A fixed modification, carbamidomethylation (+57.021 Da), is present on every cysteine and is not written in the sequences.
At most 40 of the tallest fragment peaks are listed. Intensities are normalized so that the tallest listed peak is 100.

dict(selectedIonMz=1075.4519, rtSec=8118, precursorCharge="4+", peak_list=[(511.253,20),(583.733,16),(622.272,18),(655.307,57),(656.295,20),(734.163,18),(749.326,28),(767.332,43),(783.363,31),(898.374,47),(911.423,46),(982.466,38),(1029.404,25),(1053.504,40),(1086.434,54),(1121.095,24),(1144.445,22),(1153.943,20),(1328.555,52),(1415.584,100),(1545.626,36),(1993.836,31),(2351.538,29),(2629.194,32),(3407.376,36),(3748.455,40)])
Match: DGEHQTVMMGWTGDNGDPDNFFATLFSCDAAQQGSNYSK [strong, 90%]
Modified residues: only the fixed ones | Formula: C182H260N50O66S3 | Measured neutral mass: 4297.778 Da
Ions assigned:
511.253 y4
655.307 y6
783.363 y7
911.423 y8
982.466 y9
1053.504 y10
1328.555 y12
1415.584 y13
767.332 b7
898.374 b8
1029.404 b9
1086.434 b10
1545.626 b14
749.326 b7-H2O
1144.445 b21-NH3^2

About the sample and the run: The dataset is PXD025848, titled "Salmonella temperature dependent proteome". Sample species: Salmonella enterica subsp. enterica serovar Typhimurium str. 14028S. Sample conditions: strain: 14028s (NCTC 12023); genotype: wild type; material: whole cell lysate; treatment: growth temperature 20 °C; medium: LB medium. Protease used: trypsin. Data acquired on Q Exactive.